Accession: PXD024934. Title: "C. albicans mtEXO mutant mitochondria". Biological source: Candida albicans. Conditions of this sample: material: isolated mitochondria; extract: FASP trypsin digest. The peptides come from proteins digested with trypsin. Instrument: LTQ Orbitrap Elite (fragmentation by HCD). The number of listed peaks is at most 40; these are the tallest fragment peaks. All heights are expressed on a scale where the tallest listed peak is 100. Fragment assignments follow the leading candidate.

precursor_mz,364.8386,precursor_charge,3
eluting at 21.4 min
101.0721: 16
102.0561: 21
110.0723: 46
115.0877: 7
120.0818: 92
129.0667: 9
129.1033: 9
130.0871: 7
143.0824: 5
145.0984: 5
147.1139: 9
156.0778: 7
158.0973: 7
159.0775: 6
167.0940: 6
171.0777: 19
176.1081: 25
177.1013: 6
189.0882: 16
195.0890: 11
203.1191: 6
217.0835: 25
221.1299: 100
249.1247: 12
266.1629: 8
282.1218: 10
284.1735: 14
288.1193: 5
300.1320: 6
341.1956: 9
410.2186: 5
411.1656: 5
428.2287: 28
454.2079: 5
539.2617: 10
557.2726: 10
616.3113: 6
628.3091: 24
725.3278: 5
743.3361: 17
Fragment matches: 102.0561: E immonium; 110.0723: H immonium; 120.0818: F immonium; 129.1033: y1-H2O+; 130.0871: y1-NH3+; 147.1139: y1+; 167.0940: internal-GH-CO; 189.0882: internal-TD-CO; 195.0890: internal-GH; 217.0835: internal-TD; 221.1299: a2+; 249.1247: b2+; 266.1629: y2-H2O+; 282.1218: internal-SGH; 284.1735: y2+; 288.1193: internal-TDA; 341.1956: y3+; 410.2186: y4-H2O+; 411.1656: internal-ESGH; 428.2287: y4+; 539.2617: y5-H2O+; 557.2726: y5+; 628.3091: y6+; 725.3278: y7-H2O+; 743.3361: y7+
Potential peptides: {"TFTDAESGHK": "high, 99%"}
PTMs: none; Formula: C46H69N13O18; Intensity explained: 79%; Bond coverage: 8 of 9; Observed mass: 1091.494 Da; Stretches of unproven order: T1-F2